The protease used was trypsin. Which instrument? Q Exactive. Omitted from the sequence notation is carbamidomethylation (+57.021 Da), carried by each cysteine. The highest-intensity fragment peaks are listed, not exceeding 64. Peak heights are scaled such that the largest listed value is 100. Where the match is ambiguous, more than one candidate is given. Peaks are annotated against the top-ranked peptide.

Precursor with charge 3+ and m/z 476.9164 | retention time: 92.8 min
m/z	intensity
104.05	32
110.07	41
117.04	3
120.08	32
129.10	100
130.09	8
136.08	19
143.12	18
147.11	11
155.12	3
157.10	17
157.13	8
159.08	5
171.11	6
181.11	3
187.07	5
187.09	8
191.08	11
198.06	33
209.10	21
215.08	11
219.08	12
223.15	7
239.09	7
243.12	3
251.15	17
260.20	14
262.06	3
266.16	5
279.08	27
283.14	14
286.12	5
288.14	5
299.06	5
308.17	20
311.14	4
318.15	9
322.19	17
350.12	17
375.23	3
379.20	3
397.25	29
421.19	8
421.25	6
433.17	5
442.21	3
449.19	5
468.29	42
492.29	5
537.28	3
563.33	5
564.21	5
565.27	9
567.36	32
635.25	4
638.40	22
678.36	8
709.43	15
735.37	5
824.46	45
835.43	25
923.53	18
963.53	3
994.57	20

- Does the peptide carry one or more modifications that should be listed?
  Yes, as follows: oxidation on M4.

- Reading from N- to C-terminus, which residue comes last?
  K, lysine.

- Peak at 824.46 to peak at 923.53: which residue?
  It works out to 99.07, which fits valine (V) (residue mass 99.07).

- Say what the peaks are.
  y(1) at 147.11; y(2) at 260.20; y(3) at 397.25; y(4) at 468.29; y(5) at 567.36; y(6) at 638.40; y(7) at 709.43; y(8) at 824.46; y(9) at 923.53; y(10) at 994.57; b(2) at 157.10; b(3) at 288.14; y(1)-NH3 at 130.09; b(5)-CH4SO at 442.21; a(2) at 129.10; int(AV-CO) at 143.12; int(DA-CO) at 159.08; int(AV) at 171.11; int(AH-CO) at 181.11; int(DA) at 187.07; int(M[Oxidation]A-CO) at 191.08; int(AH) at 209.10; int(M[Oxidation]A) at 219.08; int(HL-CO) at 223.15; int(HL) at 251.15; int(MM[Oxidation]) at 279.08; int(VAH) at 308.17; int(M[Oxidation]AV) at 318.15; int(AHL) at 322.19; int(MM[Oxidation]A) at 350.12; int(AVAH) at 379.20; int(VAHL) at 421.25; int(M[Oxidation]AVD) at 433.17; int(VMM[Oxidation]A) at 449.19; immonium M at 104.05; immonium H at 110.07

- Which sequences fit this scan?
  1. GVMM[Oxidation]AVDAAVAHLK - probable
2. GVM[Oxidation]MAVDAAVAHLK - unlikely

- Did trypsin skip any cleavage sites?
  It has none.

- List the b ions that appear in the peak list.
  b2 and b3.

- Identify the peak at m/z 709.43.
  m/z 709.43: y(7), the last 7 residues (AAVAHLK), charge 1+.

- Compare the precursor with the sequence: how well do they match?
  Using the theoretical m/z of 476.9161, one obtains an error of +0.6 ppm.